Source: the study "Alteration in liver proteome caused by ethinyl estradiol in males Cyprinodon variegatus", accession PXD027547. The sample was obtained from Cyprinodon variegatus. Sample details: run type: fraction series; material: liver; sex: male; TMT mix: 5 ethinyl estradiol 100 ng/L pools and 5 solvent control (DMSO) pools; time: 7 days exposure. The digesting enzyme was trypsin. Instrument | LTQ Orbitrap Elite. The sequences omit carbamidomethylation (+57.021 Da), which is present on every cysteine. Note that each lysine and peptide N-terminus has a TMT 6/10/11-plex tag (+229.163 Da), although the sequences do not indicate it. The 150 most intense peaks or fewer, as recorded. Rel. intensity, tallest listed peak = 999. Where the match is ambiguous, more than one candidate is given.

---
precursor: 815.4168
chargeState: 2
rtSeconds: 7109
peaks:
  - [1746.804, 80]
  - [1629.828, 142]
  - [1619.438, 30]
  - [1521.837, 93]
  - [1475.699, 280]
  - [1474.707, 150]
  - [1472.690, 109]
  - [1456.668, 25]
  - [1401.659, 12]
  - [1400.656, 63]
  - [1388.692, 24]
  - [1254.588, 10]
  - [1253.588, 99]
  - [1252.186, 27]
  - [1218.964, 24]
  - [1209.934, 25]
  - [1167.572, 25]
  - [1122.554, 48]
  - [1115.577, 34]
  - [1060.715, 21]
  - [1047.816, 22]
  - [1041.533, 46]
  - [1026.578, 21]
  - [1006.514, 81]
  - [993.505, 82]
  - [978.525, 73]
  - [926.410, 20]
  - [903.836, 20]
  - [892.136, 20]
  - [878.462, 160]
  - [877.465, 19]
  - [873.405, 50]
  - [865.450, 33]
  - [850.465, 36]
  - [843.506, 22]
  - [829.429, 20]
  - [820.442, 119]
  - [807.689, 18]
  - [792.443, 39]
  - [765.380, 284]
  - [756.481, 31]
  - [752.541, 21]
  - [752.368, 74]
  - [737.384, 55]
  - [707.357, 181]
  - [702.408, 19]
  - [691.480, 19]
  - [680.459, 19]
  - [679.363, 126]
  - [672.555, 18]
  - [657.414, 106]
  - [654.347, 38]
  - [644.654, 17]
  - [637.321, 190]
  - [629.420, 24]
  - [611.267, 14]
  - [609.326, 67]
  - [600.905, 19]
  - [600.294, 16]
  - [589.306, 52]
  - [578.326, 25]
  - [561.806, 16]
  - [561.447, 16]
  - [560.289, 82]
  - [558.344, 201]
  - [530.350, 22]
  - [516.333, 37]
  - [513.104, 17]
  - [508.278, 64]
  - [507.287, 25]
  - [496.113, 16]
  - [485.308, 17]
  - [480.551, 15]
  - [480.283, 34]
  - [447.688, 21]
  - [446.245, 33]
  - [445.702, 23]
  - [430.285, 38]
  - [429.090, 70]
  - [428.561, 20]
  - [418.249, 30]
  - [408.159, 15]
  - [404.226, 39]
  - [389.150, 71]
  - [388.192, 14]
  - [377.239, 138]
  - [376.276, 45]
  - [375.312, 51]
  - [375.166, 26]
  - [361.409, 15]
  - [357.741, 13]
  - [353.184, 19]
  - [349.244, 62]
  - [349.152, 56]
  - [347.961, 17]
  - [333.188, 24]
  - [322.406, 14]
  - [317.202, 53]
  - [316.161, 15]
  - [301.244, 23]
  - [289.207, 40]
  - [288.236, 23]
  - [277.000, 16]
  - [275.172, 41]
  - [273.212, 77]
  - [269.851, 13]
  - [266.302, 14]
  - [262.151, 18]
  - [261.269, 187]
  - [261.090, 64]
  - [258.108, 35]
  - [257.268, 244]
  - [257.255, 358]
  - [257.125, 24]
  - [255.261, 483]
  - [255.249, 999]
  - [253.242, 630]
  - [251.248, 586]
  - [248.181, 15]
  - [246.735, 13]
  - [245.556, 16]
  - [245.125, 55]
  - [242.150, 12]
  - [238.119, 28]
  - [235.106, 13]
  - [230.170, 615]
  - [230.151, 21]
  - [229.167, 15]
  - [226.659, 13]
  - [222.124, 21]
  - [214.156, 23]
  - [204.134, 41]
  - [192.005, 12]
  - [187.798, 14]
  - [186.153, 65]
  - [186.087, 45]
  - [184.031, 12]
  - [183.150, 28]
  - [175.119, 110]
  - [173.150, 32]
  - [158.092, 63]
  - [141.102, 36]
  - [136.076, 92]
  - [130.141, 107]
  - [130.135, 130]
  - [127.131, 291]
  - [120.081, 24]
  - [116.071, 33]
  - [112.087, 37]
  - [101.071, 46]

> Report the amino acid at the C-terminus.
Residue: arginine (R).

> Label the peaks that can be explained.
  175.12 y(1) +R
  262.15 y(2) +S
  333.19 y(3) +A
  404.23 y(4) +A
  589.31 y(6) +GQ
  752.37 y(7) +Y
  865.45 y(8) +I
  993.51 y(9) +Q
  1122.55 y(10) +E
  1253.59 y(11) +M
  377.24 b(1) +F
  508.28 b(2) +M
  637.32 b(3) +E
  765.38 b(4) +Q
  878.46 b(5) +I
  1041.53 b(6) +Y
  158.09 y(1)-NH3
  245.13 y(2)-NH3
  316.16 y(3)-NH3
  349.24 a(1)
  480.28 a(2)
  609.33 a(3)
  737.38 a(4)
  850.47 a(5)
  1629.83 p
  101.07 Q immonium
  112.09 R-NH3 immonium
  120.08 F immonium
  136.08 Y immonium
  230.17 cleaved tag
  127.13 tag reporter
  130.14 tag reporter
  130.14 tag reporter
  1254.59 y(11) M+1

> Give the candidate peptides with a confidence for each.
FMEQIYGQAASR, very high

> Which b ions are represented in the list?
b1, b2, b3, b4, b5 and b6.

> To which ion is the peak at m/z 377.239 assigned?
Identity of m/z 377.239: b(1) - the first residue (F), charge 1+.

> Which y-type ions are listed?
y1, y2, y3, y4, y6, y7, y8, y9, y10 and y11.

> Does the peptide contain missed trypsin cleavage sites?
There are none.